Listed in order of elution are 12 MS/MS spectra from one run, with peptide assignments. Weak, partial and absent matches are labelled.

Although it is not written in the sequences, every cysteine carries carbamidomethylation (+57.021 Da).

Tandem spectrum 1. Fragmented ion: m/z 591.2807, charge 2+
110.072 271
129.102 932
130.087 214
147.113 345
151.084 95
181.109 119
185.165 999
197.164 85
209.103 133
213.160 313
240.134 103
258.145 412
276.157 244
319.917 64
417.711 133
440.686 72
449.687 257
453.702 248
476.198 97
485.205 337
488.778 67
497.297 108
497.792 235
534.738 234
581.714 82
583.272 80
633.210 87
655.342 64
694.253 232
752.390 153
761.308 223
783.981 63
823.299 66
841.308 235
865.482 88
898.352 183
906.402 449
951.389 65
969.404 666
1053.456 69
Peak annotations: 147.113 -> y1+ +K | 276.157 -> y2+ +E | 761.308 -> y6+ | 449.687 -> y7++ +H | 969.404 -> y8+ +A | 485.205 -> y8++ | 534.738 -> y9++ +V | 213.160 -> b2+ +IV | 906.402 -> b8+ | 453.702 -> b8++ | 129.102 -> y1-H2O+ | 130.087 -> y1-NH3+ | 258.145 -> y2-H2O+ | 440.686 -> y7-H2O++ | 951.389 -> y8-H2O+ | 476.198 -> y8-H2O++ | 185.165 -> a2+ | 181.109 -> int. AH-CO | 209.103 -> int. AH | 110.072 -> Imm-H
First choice: IVAHYQGDEK + a sodium ion in place of a proton (+21.982 Da) (site open) (0.90)

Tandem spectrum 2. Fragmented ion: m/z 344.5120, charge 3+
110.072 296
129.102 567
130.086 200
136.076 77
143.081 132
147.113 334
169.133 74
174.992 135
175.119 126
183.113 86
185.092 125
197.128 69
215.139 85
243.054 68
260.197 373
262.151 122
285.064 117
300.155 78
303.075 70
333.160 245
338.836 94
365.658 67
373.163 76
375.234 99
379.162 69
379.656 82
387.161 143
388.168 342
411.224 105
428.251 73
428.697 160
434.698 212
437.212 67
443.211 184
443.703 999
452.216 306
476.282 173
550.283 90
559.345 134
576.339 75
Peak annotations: 147.113 -> y1+ +K | 260.197 -> y2+ +L | 559.345 -> y5+ +DAI | 129.102 -> y1-H2O+ | 130.086 -> y1-NH3+ | 338.836 -> precursor-NH3+++
First choice: DIDEDAILK (0.55) / none of these (0.45)

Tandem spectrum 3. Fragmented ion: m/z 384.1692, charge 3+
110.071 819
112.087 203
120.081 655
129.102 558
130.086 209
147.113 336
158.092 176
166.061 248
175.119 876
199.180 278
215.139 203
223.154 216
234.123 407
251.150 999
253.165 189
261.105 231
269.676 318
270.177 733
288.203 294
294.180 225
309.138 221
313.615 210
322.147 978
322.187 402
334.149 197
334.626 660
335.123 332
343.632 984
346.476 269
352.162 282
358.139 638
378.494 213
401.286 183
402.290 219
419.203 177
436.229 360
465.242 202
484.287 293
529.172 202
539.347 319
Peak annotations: 175.119 -> y1+ +R | 322.187 -> y2+ +F | 436.229 -> y3+ +N | 343.632 -> y5++ +PD(ca) | 346.476 -> y8+++ +HVD | 251.150 -> b2+ +LH | 465.242 -> b4+ +VD | 358.139 -> b6++ +PD(ca) | 158.092 -> y1-NH3+ | 419.203 -> y3-NH3+ | 334.626 -> y5-H2O++ | 335.123 -> y5-NH3++ | 223.154 -> a2+ | 378.494 -> precursor-NH3+++ | 352.162 -> int. HVD | 110.071 -> Imm-H | 112.087 -> Imm-R-NH3 | 120.081 -> Imm-F
First choice: LHVDPDNFR, carrying a calcium ion in place of two protons (+37.947 Da) at an undetermined site (0.90)

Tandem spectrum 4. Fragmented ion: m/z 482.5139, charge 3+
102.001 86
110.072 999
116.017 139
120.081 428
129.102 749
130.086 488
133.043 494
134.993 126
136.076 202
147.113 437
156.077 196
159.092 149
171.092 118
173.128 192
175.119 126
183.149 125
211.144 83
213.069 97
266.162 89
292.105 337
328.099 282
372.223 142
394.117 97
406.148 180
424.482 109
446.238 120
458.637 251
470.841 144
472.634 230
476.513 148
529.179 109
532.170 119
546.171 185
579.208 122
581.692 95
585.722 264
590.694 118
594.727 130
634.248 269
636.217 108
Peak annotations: nothing assigned
First choice: unassigned

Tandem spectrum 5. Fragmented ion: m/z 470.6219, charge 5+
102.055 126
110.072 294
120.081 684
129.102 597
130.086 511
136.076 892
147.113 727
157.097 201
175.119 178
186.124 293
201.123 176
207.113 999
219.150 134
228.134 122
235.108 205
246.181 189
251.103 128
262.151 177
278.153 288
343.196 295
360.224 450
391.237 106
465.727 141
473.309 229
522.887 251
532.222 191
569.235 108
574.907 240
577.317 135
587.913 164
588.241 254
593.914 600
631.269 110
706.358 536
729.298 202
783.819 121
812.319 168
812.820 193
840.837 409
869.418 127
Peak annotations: 147.113 -> y1+ +K | 246.181 -> y2+ +V | 360.224 -> y3+ +N | 473.309 -> y4+ +L | 157.097 -> b2+ +VG | 130.086 -> y1-NH3+ | 343.196 -> y3-NH3+ | 129.102 -> a2+ | 102.055 -> Imm-E | 110.072 -> Imm-H | 120.081 -> Imm-F
First choice: VGSNENIFVESQDHAGGPLNVK with a calcium ion in place of two protons (+37.947 Da); the site is not settled (0.40) / none of these (0.60)

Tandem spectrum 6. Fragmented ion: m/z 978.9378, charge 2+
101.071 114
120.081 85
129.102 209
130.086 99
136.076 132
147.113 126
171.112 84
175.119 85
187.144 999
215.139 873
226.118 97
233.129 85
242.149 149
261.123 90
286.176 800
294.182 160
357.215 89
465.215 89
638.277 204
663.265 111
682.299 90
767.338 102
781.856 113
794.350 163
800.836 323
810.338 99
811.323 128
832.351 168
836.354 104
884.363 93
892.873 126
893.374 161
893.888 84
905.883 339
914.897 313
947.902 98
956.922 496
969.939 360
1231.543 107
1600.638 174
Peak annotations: 147.113 -> y1+ +K | 294.182 -> y2+ +F | 800.836 -> y12++ | 836.354 -> y13++ +A | 215.139 -> b2+ +TL | 286.176 -> b3+ +A | 357.215 -> b4+ +A | 638.277 -> b11++ | 832.351 -> b14++ +EQM | 905.883 -> b15++ +F | 129.102 -> y1-H2O+ | 130.086 -> y1-NH3+ | 187.144 -> a2+ | 969.939 -> precursor-H2O++ | 233.129 -> int. PY-CO | 261.123 -> int. PY | 101.071 -> Imm-Q | 120.081 -> Imm-F | 136.076 -> Imm-Y
First choice: TLAAPYAEEYKEQMFK, carrying a calcium ion in place of two protons (+37.947 Da) at an undetermined site (0.40) / none of these (0.60)

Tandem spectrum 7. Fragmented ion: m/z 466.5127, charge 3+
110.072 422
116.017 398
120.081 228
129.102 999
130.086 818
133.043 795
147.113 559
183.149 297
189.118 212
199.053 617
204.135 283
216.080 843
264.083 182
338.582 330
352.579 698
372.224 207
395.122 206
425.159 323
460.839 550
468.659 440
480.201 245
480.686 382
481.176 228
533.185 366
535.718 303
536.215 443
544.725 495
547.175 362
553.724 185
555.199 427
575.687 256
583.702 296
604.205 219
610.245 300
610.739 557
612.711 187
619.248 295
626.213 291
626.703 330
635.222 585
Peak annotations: 147.113 -> y1+ +K | 204.135 -> y2+ +G | 619.248 -> y5+ +FE(ca)T | 553.724 -> y9++ | 129.102 -> y1-H2O+ | 130.086 -> y1-NH3+ | 480.201 -> y8-H2O++ | 480.686 -> y8-NH3++ | 544.725 -> y9-H2O++ | 610.245 -> y10-H2O++ | 610.739 -> y10-NH3++ | 133.043 -> a1+ | 264.083 -> a2+ | 460.839 -> precursor-NH3+++ | 120.081 -> Imm-F
First choice: CMEMNLFETGK, carrying a calcium ion in place of two protons (+37.947 Da) at an undetermined site (0.40) / none of these (0.60)

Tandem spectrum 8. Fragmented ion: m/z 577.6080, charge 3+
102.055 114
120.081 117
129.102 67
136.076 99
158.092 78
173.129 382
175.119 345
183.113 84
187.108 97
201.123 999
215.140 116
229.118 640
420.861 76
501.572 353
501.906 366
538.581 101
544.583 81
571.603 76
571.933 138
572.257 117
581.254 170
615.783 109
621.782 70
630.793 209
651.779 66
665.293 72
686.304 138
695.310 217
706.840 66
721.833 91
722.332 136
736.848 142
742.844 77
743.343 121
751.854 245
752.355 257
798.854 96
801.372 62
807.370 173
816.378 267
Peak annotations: nothing assigned
First choice: no peptide assigned

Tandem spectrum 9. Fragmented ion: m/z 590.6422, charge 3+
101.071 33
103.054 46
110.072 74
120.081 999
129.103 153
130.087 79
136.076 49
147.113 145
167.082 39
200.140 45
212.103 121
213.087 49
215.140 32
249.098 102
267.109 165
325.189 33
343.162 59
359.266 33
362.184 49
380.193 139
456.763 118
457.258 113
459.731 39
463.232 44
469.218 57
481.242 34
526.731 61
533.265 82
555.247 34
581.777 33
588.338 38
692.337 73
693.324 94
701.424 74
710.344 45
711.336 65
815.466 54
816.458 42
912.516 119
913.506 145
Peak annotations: 147.113 -> y1+ +K | 359.266 -> y3+ +LV | 588.338 -> y5+ +ND | 701.424 -> y6+ +I | 815.466 -> y7+ +N | 912.516 -> y8+ +P | 456.763 -> y8++ | 267.109 -> b2+ +EH | 380.193 -> b3+ +I | 481.242 -> b4+ +T | 710.344 -> b6+ +QT | 129.103 -> y1-H2O+ | 130.087 -> y1-NH3+ | 249.098 -> b2-H2O+ | 362.184 -> b3-H2O+ | 463.232 -> b4-H2O+ | 692.337 -> b6-H2O+ | 693.324 -> b6-NH3+ | 212.103 -> int. PN | 215.140 -> int. IT | 325.189 -> int. PNI | 343.162 -> int. IND | 101.071 -> Imm-Q | 110.072 -> Imm-H | 120.081 -> Imm-F
First choice: EHITQTFPNINDLVK picked at isotope +1 (0.50) / EHITQTFPN(deam)INDLVK (0.25) / EHITQ(deam)TFPNINDLVK (0.10)

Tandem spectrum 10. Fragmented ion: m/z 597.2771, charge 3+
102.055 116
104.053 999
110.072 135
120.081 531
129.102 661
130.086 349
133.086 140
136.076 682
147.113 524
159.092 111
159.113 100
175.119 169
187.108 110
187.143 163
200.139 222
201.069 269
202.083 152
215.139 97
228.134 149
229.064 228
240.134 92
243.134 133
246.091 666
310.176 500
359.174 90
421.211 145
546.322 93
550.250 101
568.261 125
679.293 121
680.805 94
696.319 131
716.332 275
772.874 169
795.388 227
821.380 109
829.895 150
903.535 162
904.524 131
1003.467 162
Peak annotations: 147.113 -> y1+ +K | 310.176 -> y2+ +Y | 568.261 -> y4+ +EE | 696.319 -> y5+ +Q | 795.388 -> y6+ +V | 716.332 -> y12++ | 772.874 -> y13++ +L | 829.895 -> y14++ +N | 246.091 -> b2+ +MN | 359.174 -> b3+ +L | 129.102 -> y1-H2O+ | 130.086 -> y1-NH3+ | 421.211 -> y3-H2O+ | 550.250 -> y4-H2O+ | 679.293 -> y5-NH3+ | 821.380 -> y14-NH3++ | 229.064 -> b2-NH3+ | 159.113 -> int. SV-CO | 187.108 -> int. SV | 200.139 -> int. NL-CO | 215.139 -> int. EI-CO | 228.134 -> int. NL | 243.134 -> int. EI | 102.055 -> Imm-E | 104.053 -> Imm-M | 136.076 -> Imm-Y
First choice: MNLADEISVVQEEYK, carrying a sodium ion in place of a proton (+21.982 Da) at an undetermined site (0.90)

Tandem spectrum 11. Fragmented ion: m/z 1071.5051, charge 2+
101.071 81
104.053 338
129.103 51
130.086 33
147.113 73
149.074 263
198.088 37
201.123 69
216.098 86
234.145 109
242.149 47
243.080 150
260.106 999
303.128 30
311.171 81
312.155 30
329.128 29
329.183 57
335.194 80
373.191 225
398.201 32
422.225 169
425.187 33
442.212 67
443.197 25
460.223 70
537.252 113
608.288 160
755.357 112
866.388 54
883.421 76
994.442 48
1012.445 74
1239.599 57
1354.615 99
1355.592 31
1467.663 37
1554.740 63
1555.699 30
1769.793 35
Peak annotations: 147.113 -> y1+ +K | 234.145 -> y2+ +S | 335.194 -> y3+ +T | 422.225 -> y4+ +S | 537.252 -> y5+ +D | 608.288 -> y6+ +A | 755.357 -> y7+ +F | 883.421 -> y8+ +Q | 1354.615 -> y12+ | 1554.740 -> y14+ +SL | 260.106 -> b2+ +MQ | 373.191 -> b3+ +L | 460.223 -> b4+ +S | 129.103 -> y1-H2O+ | 130.086 -> y1-NH3+ | 866.388 -> y8-NH3+ | 994.442 -> y9-H2O+ | 243.080 -> b2-NH3+ | 442.212 -> b4-H2O+ | 443.197 -> b4-NH3+ | 198.088 -> int. SQ-H2O | 201.123 -> int. LS | 216.098 -> int. SQ | 242.149 -> int. QL | 303.128 -> int. SQS | 311.171 -> int. QLS-H2O | 329.183 -> int. QLS | 101.071 -> Imm-Q | 104.053 -> Imm-M
First choice: MQLSQSLDNLQ(deam)QFADSTSK (0.65) / MQLSQSLDNLQQ(deam)FADSTSK (0.15) / MQLSQSLDN(deam)LQQFADSTSK (0.15)
Same sequence; the site is what is uncertain.

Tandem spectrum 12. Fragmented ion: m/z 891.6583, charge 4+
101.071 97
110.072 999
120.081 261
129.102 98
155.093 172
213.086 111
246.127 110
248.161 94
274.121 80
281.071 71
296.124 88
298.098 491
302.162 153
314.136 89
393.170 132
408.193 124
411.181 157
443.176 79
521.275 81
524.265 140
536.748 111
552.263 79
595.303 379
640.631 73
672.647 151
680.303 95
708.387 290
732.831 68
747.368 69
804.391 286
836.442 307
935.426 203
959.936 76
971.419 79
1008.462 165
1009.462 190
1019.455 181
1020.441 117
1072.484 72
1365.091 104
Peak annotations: 248.161 -> y2+ +TK | 408.193 -> y3+ +C | 521.275 -> y4+ +L | 747.368 -> y6+ +PE | 804.391 -> y7+ +G | 935.426 -> y8+ +M | 1072.484 -> y9+ +H | 536.748 -> y9++ | 732.831 -> y13++ | 959.936 -> y17++ | 1008.462 -> y18++ +P | 672.647 -> y18+++ | 298.098 -> b2+ +HC | 411.181 -> b3+ +I | 524.265 -> b4+ +L | 595.303 -> b5+ +A | 708.387 -> b6+ +I | 836.442 -> b7+ +Q | 129.102 -> y1-H2O+ | 393.170 -> b3-H2O+ | 246.127 -> int. CI-CO | 274.121 -> int. CI | 552.263 -> int. PPELD | 101.071 -> Imm-Q | 110.072 -> Imm-H | 120.081 -> Imm-F
First choice: HCILAIQPDTEFTPPELDASSFHMGPELCTK with a sodium ion in place of a proton (+21.982 Da) (unlocalised) (0.90)

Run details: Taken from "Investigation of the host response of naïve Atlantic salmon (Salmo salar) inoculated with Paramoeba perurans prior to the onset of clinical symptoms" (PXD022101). organism=Salmo salar. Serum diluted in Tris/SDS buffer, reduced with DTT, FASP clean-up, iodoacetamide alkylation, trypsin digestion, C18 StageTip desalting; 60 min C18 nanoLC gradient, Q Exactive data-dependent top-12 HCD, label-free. Sample conditions: material: blood serum. The digest was prepared with trypsin. Acquisition details: instrument Q Exactive, fragmentation HCD.